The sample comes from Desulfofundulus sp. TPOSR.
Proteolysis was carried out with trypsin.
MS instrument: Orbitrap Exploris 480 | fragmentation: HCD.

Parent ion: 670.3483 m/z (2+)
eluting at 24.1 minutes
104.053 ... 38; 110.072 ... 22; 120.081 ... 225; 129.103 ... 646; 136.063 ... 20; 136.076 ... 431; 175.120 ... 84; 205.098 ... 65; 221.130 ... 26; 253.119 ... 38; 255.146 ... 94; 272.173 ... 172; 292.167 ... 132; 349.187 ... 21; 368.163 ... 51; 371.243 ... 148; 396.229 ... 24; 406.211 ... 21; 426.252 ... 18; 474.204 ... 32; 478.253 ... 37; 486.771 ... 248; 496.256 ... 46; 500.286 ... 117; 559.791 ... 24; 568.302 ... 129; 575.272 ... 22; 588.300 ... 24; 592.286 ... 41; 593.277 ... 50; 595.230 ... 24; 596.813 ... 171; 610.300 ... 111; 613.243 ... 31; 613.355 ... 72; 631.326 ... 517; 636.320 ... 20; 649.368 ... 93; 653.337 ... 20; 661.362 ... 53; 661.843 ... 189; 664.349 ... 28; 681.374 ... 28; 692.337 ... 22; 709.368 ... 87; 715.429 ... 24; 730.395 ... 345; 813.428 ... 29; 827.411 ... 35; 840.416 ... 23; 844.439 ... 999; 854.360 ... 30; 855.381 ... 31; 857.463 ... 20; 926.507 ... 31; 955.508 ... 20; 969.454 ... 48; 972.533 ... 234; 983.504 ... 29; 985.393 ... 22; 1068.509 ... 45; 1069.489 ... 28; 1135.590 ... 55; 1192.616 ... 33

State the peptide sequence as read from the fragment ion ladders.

Precursor record: m/z 670.3483 | charge 2+ | neutral mass 1338.682 Da.

y series, read from the C-terminus, starting from water plus a proton (19.018):
y1 175.120: +156.102 = R
y2 272.173: +97.053 = P
y3 371.243: +99.070 = V
y4 500.286: +129.043 = E
y5 631.326: +131.040 = M
y6 730.395: +99.069 = V
y7 844.439: +114.044 = N
y8 972.533: +128.094 = K
y9 1135.590: +163.057 = Y
y10 1192.616: +57.026 = G
What remains between the final y ion and the whole peptide (MH+)? 147.07 = F

Reading from the N-terminal end, the b series starts at a proton (1.007):
b2 205.098: +204.091 = tentatively F + G, order unknown
b3 368.163: +163.065 = Y
b4 496.256: +128.093 = K
b5 610.300: +114.044 = N
b6 709.368: +99.068 = V
b7 840.416: +131.048 = M
b8 969.454: +129.038 = E
Difference between MH+ less water and the last b ion: 352.22 = residues not identified by this step

Peptide matched to the spectrum: FGYKNVMEVPR, computed mass 1338.675 Da.

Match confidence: 99%
Ions assigned: 104.053 immonium M, 120.081 immonium F, 136.076 immonium Y, 175.120 y1+, 205.098 b2+, 255.146 y2-NH3+, 272.173 y2+, 292.167 internal YK, 349.187 internal GYK, 368.163 b3+, 371.243 y3+, 406.211 internal YKN, 474.204 internal NVME, 486.771 y8++, 496.256 b4+, 500.286 y4+, 559.791 y9-NH3++, 568.302 y9++, 588.300 y10-NH3++, 592.286 b5-H2O+, 593.277 b5-NH3+, 596.813 y10++, 610.300 b5+, 631.326 y5+, 681.374 a6+, 692.337 b6-NH3+, 709.368 b6+, 730.395 y6+, 827.411 y7-NH3+, 840.416 b7+, 844.439 y7+, 955.508 y8-NH3+, 969.454 b8+, 972.533 y8+, 1135.590 y9+, 1192.616 y10+